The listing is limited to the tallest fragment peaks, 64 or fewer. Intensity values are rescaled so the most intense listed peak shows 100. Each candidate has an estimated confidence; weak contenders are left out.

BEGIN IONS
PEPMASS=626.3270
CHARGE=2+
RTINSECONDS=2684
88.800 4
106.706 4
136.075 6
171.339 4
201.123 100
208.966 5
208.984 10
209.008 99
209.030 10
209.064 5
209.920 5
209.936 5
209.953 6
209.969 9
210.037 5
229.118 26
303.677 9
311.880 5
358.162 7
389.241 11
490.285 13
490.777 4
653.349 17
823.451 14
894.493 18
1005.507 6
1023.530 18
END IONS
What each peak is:
Imm-Y 136.075
a(2) 201.123
b(2) 229.118
b(3) 358.162
y(3) 389.241
y(4) 490.285
y(5) 653.349
y(7) 823.451
y(8) 894.493
y(9)-H2O 1005.507
y(9) 1023.530
Peptide candidates: {"DIEAGLYTLEK": "near certain, 99%"}
PTMs: none; Formula: C56H90N12O20; Calculated monoisotopic mass: 1250.6394 Da; Precursor mass error: +0.0 ppm; Cleavages seen: 6 of 10; Neutral mass: 1250.639 Da; Residues the ladder does not order: D1-I2, G5-L6, L9-K11

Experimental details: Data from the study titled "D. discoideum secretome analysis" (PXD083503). Sampled organism(s): Dictyostelium discoideum. The study asks which proteins starved Dictyostelium discoideum amoebae secrete, to list candidate bacteriolytic effectors acting against Pseudomonas aeruginosa. Secreted proteins from a cell-free supernatant of starved cells were identified by LC-MS/MS in a single run. Proteins were proteolysed with trypsin. Acquired on Q Exactive.